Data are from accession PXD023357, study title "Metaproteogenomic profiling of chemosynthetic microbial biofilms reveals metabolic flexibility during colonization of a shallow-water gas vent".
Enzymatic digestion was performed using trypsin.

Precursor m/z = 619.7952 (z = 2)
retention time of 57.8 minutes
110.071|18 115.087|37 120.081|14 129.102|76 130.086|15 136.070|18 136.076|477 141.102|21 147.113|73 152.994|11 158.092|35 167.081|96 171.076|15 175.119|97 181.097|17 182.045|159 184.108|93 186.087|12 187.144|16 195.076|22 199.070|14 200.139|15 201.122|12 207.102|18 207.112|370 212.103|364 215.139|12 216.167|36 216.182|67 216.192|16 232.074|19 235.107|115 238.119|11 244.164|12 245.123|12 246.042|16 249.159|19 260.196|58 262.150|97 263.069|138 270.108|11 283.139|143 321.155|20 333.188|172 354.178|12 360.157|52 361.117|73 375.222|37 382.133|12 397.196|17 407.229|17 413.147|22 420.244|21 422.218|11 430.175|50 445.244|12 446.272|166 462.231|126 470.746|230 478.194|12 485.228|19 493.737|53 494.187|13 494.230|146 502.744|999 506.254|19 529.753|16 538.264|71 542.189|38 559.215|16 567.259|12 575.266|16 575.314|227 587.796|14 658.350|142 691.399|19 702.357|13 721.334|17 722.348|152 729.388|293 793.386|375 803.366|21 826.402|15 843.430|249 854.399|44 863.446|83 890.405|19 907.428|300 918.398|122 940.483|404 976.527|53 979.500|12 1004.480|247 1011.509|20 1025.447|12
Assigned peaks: 175.119 is y1 +R, 262.150 is y2 +S, 333.188 is y3 +A, 446.272 is y4 +L, 575.314 is y5 +E, 722.348 is y6 +M(+15.99), 793.386 is y7 +A, 397.196 is y7++, 907.428 is y8 +N, 1004.480 is y9 +P, 502.744 is y9++, 538.264 is y10++ +A, 235.107 is b2 +YA, 158.092 is y1-NH3, 245.123 is y2-NH3, 658.350 is y6-CH4SO, 729.388 is y7-CH4SO, 843.430 is y8-CH4SO, 890.405 is y8-NH3, 940.483 is y9-CH4SO, 470.746 is y9-CH4SO++, 493.737 is y9-H2O++, 494.230 is y9-NH3++, 529.753 is y10-NH3++, 207.112 is a2, 587.796 is p-CH4SO++, 184.108 is internal PN-CO, 186.087 is internal NA, 212.103 is internal PN, 283.139 is internal APN, 354.178 is internal APNA, 430.175 is internal PNAM(+15.99), 559.215 is internal PNAM(+15.99)E, 136.076 is imm(Y)
Shortlist:
1. YAPNAM(+15.99)ELASR, probability 99%
Chemical formula: C52H83N15O18S
Monoisotopic mass: 1237.5761 Da
Matched intensity: 75%
Bond coverage: 10 of 10
Observed mass: 1237.576 Da